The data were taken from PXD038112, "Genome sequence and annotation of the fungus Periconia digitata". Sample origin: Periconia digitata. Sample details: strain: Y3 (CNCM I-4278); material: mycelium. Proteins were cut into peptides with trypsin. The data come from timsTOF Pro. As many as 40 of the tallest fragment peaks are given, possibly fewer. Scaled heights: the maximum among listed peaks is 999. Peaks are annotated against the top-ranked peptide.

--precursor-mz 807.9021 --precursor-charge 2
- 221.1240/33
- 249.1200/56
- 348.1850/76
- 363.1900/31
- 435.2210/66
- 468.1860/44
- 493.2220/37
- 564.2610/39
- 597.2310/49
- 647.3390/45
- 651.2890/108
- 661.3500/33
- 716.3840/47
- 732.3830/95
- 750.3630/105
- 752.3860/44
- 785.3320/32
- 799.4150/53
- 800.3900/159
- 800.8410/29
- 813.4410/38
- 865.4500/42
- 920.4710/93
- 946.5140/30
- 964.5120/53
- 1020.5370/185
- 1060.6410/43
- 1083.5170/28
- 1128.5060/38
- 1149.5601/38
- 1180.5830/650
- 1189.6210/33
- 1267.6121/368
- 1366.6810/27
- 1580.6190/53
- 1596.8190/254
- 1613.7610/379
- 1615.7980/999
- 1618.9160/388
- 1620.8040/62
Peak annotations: 493.22 is y5; 564.26 is y6; 651.29 is y7; 750.36 is y8; 920.47 is y10; 1083.52 is y11; 1180.58 is y12; 1267.61 is y13; 1366.68 is y14; 249.12 is b2; 348.19 is b3; 435.22 is b4; 865.45 is b8; 964.51 is b9; 946.51 is b9-H2O
Sequence: TFVSPYGLVSASSDGK
Est. probability: 99%
Modifications: none; Chemical formula: C72H111N17O25; Monoisotopic mass: 1613.7937 Da; Error: -2.5 ppm; Intensity explained: 36%; Bonds covered: 9 of 15; Taxon: Periconia digitata